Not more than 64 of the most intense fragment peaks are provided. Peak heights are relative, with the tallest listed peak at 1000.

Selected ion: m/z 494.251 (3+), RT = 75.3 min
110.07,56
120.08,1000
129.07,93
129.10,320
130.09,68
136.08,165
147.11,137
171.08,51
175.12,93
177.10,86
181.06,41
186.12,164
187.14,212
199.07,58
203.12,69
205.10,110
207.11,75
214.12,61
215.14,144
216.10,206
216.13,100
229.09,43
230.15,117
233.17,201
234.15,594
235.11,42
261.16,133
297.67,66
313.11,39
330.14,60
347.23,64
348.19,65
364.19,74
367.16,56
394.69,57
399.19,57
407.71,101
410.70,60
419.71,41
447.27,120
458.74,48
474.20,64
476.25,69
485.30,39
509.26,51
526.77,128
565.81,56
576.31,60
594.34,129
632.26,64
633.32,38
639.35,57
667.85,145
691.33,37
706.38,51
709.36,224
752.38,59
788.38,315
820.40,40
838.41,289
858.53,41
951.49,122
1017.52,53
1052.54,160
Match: TNNVTLEDFSK[+57.0215]R (prob. 0.75)
Observed mass: 1479.731 Da
Annotated peaks: 120.08 immonium F; 175.12 y1; 199.07 b2-NH3; 216.10 b2; 297.67 y4++; 313.11 b3-NH3; 330.14 b3; 410.70 y6-H2O++; 419.71 y6++; 447.27 y3; 476.25 y7++; 526.77 y8++; 576.31 y9++; 594.34 y4; 633.32 y10++; 709.36 y5; 820.40 y6-H2O; 838.41 y6; 951.49 y7; 1052.54 y8

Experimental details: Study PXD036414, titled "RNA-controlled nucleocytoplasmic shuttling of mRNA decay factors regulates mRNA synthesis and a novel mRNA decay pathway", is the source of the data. The sample was taken from Saccharomyces cerevisiae. Conditions of this sample: treatment: anti-FLAG pull-down (bait Xrn1-FLAG); extract: SDS-PAGE in-gel tryptic digest. Peptides were generated by digestion with trypsin. The measurements used Q Exactive as the mass spectrometer and HCD for fragmentation.